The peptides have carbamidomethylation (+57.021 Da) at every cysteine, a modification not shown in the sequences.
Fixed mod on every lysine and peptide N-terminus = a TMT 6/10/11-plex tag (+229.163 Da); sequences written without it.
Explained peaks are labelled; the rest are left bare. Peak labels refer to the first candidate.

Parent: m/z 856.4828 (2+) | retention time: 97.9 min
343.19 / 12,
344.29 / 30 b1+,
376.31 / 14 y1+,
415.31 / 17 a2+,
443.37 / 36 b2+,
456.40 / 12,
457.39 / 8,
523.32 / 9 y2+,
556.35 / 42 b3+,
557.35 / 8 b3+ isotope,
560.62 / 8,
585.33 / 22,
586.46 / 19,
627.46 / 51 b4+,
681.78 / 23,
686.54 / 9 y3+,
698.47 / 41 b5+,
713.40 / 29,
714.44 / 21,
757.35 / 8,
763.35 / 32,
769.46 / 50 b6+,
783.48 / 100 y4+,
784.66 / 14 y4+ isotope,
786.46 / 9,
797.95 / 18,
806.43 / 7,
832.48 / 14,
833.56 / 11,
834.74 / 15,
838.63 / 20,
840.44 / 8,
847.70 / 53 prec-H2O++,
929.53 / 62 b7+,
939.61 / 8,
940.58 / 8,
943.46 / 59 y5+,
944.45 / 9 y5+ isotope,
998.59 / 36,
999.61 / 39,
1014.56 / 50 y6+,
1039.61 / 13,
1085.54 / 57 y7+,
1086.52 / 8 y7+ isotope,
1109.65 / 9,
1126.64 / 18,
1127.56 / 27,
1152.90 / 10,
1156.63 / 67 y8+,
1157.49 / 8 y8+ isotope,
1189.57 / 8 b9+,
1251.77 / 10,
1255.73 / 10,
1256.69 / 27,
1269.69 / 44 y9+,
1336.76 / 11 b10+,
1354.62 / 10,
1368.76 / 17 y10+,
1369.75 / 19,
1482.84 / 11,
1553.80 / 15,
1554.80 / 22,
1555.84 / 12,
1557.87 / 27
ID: NVLAAACPYFK (firm)
Modifications: only the fixed ones; Chemical formula: C74[13C]8H128N16[15N]2O19S; Monoisotopic mass: 1710.9533 Da; Share of listed intensity explained: 58%; Bond coverage: 10 of 10; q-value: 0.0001; Neutral mass: 1710.951 Da; Order not shown by the fragments: none

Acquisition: The sample was obtained from Homo sapiens. Peptides were generated by digestion with trypsin. These are CID spectra acquired on Orbitrap Fusion Lumos. Fragment tolerance: 0.5 m/z.